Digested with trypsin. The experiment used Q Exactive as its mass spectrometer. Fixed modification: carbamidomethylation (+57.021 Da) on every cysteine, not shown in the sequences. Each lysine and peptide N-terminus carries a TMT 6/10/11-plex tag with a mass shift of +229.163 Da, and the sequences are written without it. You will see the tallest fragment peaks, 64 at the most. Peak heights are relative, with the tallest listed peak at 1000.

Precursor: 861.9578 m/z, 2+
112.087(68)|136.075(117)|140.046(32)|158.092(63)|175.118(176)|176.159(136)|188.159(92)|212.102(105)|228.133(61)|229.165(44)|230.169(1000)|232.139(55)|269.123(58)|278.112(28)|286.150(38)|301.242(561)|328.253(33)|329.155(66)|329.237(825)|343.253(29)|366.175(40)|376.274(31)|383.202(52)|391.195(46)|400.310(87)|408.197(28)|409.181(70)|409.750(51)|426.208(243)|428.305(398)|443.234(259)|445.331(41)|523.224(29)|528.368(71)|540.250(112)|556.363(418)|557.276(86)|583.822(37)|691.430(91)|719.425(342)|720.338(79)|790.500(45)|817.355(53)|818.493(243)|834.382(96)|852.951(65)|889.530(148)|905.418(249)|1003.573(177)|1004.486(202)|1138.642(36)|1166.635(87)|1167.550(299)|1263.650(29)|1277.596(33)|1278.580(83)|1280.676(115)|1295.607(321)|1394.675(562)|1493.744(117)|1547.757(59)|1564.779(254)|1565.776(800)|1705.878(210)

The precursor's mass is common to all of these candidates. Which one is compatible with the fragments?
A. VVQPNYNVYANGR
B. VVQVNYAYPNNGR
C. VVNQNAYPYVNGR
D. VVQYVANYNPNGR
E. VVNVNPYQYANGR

Option D: VVQYVANYNPNGR.

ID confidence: 0.99
Fragment ions:
230.169,intact tag
329.237,b1
1394.675,y12
301.242,a1
556.363,b3
428.305,b2
719.425,b4
1295.607,y11
1167.550,y10
443.234,y4
905.418,y8
818.493,b5
426.208,y4-NH3
1004.486,y9
1003.573,b7
175.118,y1
889.530,b6
136.075,imm. Y
1280.676,b9
540.250,y5-NH3
212.102,int NP
834.382,y7
691.430,a4
400.310,a2
1166.635,b8
557.276,y5
1278.580,y11-NH3
720.338,y6
528.368,a3
409.181,y7-NH3²⁺
112.087,imm. R-NH3
329.155,y3-NH3
852.951,parent-H2O²⁺
158.092,y1-NH3
228.133,int VQ
269.123,int PNG
232.139,y2
817.355,y7-NH3
391.195,int VQY
790.500,a5
1138.642,a8
1263.650,b9-NH3
278.112,int NY